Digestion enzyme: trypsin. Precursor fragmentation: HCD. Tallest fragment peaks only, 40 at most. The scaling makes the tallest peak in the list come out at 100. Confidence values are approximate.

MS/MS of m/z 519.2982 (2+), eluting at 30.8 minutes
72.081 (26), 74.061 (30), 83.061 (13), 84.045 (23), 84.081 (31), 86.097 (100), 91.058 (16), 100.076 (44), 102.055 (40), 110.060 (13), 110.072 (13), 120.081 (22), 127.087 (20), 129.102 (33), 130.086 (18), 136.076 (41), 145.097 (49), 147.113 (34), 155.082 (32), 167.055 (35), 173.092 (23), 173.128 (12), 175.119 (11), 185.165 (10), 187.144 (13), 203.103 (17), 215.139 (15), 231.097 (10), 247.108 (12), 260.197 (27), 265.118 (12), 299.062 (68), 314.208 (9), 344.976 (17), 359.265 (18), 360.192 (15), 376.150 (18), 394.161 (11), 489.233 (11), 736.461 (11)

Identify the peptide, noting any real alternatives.
1. ATEYTIVLK - 99%

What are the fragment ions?
72.081 immonium V
74.061 immonium T
84.045 immonium E-H2O
84.081 immonium K-NH3
86.097 immonium L/I
102.055 immonium E
129.102 y1-H2O
130.086 y1-NH3
136.076 immonium Y
145.097 a2
147.113 y1
155.082 b2-H2O
173.092 b2
260.197 y2
314.208 int TIV
359.265 y3
376.150 int TEY-H2O
394.161 int TEY
736.461 y6

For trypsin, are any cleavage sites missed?
No missed cleavages.